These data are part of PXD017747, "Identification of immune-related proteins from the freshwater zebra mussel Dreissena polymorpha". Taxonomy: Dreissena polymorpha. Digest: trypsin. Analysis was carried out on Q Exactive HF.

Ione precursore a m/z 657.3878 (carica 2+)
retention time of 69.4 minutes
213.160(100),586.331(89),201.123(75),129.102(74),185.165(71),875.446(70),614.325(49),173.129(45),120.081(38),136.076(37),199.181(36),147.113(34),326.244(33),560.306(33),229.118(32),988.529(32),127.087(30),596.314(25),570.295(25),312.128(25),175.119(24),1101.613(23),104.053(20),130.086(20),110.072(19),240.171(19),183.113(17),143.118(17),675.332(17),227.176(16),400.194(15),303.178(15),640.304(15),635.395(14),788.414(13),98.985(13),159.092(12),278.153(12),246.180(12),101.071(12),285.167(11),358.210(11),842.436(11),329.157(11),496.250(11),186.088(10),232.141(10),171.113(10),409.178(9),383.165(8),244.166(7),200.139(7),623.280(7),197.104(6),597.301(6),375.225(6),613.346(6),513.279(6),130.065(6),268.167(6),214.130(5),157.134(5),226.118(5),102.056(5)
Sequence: VLLISLDGQEVK, confident
Chemical formula: C59H104N14O19
Error: +0.6 ppm
Share of listed intensity explained: 38%
Organism: Dreissena polymorpha
Order taken from the database: V1-L2, G8-Q9
Annotated peaks:
147.113 y1
246.180 y2
375.225 y3
560.306 y5
675.332 y6
788.414 y7
875.446 y8
988.529 y9
1101.613 y10
213.160 b2
326.244 b3
129.102 y1-H2O
130.086 y1-NH3
185.165 a2
101.071 imm Q
102.056 imm E